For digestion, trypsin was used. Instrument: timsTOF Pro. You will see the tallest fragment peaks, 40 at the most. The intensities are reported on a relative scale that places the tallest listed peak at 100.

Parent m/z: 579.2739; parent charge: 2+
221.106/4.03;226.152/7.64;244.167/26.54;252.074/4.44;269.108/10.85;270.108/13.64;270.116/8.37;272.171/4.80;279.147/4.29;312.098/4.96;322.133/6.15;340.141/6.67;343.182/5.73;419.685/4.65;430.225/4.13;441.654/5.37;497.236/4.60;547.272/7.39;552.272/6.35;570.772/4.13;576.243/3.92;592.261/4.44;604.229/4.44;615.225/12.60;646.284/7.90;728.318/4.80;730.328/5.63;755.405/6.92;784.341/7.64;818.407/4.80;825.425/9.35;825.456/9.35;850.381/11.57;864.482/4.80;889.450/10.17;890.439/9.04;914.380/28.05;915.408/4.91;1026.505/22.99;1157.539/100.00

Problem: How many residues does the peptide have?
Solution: Length: 10 residues.

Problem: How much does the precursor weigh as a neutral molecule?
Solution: First m/z − 1.00728, then × 2: 1156.533 Da.

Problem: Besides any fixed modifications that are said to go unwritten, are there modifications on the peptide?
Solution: Yes: oxidation on M4.

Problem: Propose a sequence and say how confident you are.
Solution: MHAM(+15.99)QLADPK
Confidence: 99%

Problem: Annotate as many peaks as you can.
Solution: y2 244.17 | b2 269.11 | b3-H2O 322.13 | b3 340.14 | y4 430.23 | parent-NH3^2 570.77 | b6 728.32 | y7 818.41 | b8-CH4SO 850.38 | y8 889.45 | b8 914.38 | y9 1026.51 | parent 1157.54

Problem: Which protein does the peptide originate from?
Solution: Non-specific serine/threonine protein kinase (Amuc_1769, B2UMN1), residues 655 to 664.

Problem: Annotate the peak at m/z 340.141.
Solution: m/z 340.141, ion b3, the first 3 residues (MHA), charge 1+.

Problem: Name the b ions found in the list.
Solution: b2, b3, b6 and b8.

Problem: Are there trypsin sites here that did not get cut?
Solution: None were missed.